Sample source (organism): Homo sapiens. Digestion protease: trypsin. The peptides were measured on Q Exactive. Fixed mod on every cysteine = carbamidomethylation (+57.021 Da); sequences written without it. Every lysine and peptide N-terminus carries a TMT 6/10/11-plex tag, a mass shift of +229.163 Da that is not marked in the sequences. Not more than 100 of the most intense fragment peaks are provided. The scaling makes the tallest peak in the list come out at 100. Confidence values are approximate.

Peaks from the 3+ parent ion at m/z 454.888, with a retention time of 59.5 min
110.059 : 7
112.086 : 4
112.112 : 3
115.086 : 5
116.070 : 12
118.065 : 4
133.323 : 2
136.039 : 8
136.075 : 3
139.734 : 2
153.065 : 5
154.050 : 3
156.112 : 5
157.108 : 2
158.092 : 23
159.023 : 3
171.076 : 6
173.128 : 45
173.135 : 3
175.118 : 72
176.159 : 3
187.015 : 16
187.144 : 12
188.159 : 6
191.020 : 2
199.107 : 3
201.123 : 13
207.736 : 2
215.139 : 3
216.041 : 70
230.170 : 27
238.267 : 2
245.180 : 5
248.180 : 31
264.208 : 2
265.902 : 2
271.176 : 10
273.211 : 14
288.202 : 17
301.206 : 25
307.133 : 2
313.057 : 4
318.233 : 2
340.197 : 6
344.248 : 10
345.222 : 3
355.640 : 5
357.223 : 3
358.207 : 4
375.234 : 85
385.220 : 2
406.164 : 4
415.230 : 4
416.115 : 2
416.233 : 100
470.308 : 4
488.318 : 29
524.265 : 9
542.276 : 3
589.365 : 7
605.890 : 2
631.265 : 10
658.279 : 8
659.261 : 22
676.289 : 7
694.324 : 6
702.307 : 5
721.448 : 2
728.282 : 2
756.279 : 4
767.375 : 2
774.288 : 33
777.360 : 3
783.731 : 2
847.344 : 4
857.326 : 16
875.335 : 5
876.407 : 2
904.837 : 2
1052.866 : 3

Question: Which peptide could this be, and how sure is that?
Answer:
1. ADY[+79.9663]DTLSLR (prob. 0.99)

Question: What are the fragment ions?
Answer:
175.12,y1+
288.20,y2+
375.23,y3+
488.32,y4+
589.37,y5+
301.21,b1+
416.23,b2+
659.26,b3+
774.29,b4+
875.34,b5+
157.11,y1-H2O+
158.09,y1-NH3+
271.18,y2-NH3+
357.22,y3-H2O+
358.21,y3-NH3+
470.31,y4-H2O+
756.28,b4-H2O+
857.33,b5-H2O+
273.21,a1+
631.27,a3+
847.34,a5+
173.13,int LS-CO
187.14,int TL-CO
201.12,int LS
215.14,int TL
112.09,immonium R-NH3
136.08,immonium Y
216.04,immonium Y(ph)
230.17,cleaved tag

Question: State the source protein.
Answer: Plakophilin-3 (PKP3, Q9Y446), residues 174 to 182.

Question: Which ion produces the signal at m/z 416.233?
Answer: What appears at m/z 416.233 is b2+, namely the first 2 residues (AD), charge 1+.

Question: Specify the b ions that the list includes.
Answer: b1, b2, b3, b4 and b5.

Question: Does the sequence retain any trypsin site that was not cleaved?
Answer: Missed cleavages: none.